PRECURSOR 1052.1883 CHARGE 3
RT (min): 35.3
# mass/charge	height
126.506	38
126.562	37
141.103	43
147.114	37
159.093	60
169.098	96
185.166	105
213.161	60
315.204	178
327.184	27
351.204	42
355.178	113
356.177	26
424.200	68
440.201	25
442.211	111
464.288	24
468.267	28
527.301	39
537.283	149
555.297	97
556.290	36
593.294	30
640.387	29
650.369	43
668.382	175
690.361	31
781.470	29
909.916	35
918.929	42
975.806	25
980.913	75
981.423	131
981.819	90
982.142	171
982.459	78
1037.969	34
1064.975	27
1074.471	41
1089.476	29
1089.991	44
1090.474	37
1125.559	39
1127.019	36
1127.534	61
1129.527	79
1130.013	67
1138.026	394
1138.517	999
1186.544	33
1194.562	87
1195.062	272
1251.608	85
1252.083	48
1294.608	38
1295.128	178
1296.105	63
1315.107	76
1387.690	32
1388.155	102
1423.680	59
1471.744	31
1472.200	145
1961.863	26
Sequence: IVPAWSILPPNMPGYQENPSGYKYDPAK and a sodium ion in place of a proton (+21.982 Da), position not fixed by the fragments [0.40]
Neutral mass: 3153.543 Da
Fragment ions: 147.114 y_1, 159.093 imm W, 185.166 a_2, 213.161 b_2, 315.204 y_3, 593.294 y_5, 909.916 y_16-17^2+, 1089.476 y_19^2+, 1125.559 y_10, 1138.026 y_20^2+, 1194.562 y_21^2+, 1294.608 y_23^2+

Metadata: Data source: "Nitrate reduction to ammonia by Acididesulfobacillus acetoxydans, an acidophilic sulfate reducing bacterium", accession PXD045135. Sample organism: Acididesulfobacillus acetoxydans. Sample details: strain: DSM 29876; material: cells; medium: anoxic basal medium with glycerol and yeast extract; time: mid-exponential phase; treatment: nitrate as electron acceptor (20 mM nitrate). Digestion of the proteins employed trypsin. MS/MS on Orbitrap Exploris 480, fragmentation by HCD.